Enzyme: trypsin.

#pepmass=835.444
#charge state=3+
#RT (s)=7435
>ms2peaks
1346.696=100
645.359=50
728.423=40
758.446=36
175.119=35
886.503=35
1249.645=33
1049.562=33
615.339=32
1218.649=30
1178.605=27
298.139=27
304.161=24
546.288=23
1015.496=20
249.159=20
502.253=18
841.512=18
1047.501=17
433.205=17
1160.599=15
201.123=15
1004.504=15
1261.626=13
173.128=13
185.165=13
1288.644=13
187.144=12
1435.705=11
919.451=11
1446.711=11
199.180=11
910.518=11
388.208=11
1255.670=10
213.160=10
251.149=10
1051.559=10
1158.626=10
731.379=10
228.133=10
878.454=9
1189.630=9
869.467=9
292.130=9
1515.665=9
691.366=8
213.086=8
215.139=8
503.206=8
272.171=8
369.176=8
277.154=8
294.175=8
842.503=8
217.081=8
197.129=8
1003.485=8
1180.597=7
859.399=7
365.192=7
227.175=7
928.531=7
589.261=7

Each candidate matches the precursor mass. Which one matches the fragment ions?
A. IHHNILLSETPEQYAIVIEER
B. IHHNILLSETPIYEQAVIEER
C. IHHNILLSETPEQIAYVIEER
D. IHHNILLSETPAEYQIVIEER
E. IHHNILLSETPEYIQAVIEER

D

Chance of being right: 99%
Assigned peaks:
175.12 → y1
304.16 → y2
433.21 → y3
546.29 → y4
645.36 → y5
758.45 → y6
886.50 → y7
1049.56 → y8
1178.61 → y9
1249.65 → y10
1346.70 → y11
251.15 → b2
388.21 → b3
502.25 → b4
615.34 → b5
728.42 → b6
841.51 → b7
928.53 → b8
1158.63 → b10
1255.67 → b11
869.47 → y7-NH3
1160.60 → y9-H2O
910.52 → b8-H2O
173.13 → internal-LS-CO
185.17 → internal-IV-CO
199.18 → internal-IL-CO
201.12 → internal-LS
213.16 → internal-IV
217.08 → internal-SE
227.18 → internal-IL
228.13 → internal-NI
292.13 → internal-YQ
298.14 → internal-PAE
365.19 → internal-HNI
589.26 → internal-PAEYQ